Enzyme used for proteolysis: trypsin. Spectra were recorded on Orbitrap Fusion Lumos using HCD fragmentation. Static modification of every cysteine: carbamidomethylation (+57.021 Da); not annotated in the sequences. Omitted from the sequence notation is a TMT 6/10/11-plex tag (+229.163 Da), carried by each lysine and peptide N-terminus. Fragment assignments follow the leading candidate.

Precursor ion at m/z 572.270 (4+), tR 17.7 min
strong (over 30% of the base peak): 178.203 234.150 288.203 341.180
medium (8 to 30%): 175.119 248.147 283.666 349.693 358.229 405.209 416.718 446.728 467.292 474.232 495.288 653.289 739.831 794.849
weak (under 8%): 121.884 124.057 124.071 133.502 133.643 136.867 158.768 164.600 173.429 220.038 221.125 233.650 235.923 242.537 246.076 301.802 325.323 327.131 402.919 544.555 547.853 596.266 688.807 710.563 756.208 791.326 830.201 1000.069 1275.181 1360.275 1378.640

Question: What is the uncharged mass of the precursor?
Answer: M = (m/z − 1.00728) × 4 = 2285.051 Da.

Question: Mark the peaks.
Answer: 175.119 y1; 248.147 b2++; 283.666 b3++; 288.203 y2; 341.180 b4++; 358.229 b1; 405.209 b5++; 416.718 y7++; 446.728 b6-H2O++; 467.292 a2; 474.232 y8++; 495.288 b2; 596.266 y10++; 653.289 y11++; 688.807 y12++; 794.849 y14-NH3++

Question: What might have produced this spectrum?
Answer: QHADQTANEDDSEGRDLR [0.99]